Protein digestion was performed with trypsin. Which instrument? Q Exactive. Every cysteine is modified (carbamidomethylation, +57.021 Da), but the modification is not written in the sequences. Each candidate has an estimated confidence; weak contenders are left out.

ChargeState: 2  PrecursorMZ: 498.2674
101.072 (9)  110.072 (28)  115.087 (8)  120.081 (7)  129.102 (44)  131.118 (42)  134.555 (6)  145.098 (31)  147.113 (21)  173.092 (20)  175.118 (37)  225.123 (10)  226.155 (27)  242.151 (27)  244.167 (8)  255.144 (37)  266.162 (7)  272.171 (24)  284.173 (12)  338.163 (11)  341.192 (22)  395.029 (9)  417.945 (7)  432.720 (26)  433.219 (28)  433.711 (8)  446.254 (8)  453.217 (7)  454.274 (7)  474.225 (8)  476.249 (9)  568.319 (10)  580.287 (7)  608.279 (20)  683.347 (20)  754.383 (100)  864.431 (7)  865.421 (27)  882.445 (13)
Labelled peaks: y1 +K at 147.113 | y2 +H at 284.173 | y3 +G at 341.192 | y4 +I at 454.274 | y5 +N at 568.319 | y6 +D at 683.347 | y7 +A at 754.383 | y8 +Q at 882.445 | b2 +IQ at 242.151 | y1-H2O at 129.102 | y2-H2O at 266.162 | y8-H2O at 864.431 | y8-NH3 at 865.421 | y8-H2O(2+) at 432.720 | y8-NH3(2+) at 433.219 | b2-NH3 at 225.123 | imm Q at 101.072 | imm H at 110.072
Potential peptides:
1) IQADNIGHK 0.99
Backbone bonds with an ion: 8 of 8
Residues the ladder does not order: none